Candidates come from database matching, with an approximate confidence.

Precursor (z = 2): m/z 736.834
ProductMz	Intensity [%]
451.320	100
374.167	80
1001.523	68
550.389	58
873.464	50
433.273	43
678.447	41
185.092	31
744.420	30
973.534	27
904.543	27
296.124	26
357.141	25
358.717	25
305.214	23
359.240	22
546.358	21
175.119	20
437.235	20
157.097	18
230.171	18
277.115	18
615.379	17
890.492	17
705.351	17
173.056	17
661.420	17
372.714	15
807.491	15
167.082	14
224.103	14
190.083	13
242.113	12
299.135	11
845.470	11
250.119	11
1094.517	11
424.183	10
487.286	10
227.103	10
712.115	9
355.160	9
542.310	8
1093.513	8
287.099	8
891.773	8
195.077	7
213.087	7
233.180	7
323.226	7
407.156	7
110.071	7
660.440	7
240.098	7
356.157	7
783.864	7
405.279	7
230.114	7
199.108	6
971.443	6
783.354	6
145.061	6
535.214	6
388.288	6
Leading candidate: [+304.2071]-QLS[+79.9663]EEQPSGN (0.99)
Theoretical neutral mass: 1471.6517 Da | Intensity explained: 38% | Bonds covered: 6 of 9 | Neutral mass: 1471.653 Da | Residues the ladder does not order: S3-E5, G9-N10
Fragment ions: [(173.056, "y2-17"), (190.083, "y2"), (224.103, "internal-PSG-18"), (242.113, "internal-PSG"), (277.115, "y3"), (305.214, "tag ion"), (355.160, "internal-EQP"), (356.157, "y4-18"), (357.141, "y4-17"), (374.167, "y4"), (405.279, "a1"), (433.273, "b1"), (546.358, "b2"), (615.379, "b3-98"), (744.420, "b4-98"), (873.464, "b5-98"), (971.443, "b5"), (1001.523, "b6-98")]

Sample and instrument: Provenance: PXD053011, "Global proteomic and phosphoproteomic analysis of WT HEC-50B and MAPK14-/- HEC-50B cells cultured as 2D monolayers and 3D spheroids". organism=Homo sapiens. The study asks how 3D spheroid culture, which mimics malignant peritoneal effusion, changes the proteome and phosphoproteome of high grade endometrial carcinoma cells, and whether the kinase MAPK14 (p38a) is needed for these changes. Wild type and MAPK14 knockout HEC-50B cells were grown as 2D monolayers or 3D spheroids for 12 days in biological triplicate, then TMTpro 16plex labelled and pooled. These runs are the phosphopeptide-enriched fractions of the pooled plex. Protein digestion was performed with trypsin. Instrument and fragmentation method: Orbitrap Exploris 480, HCD.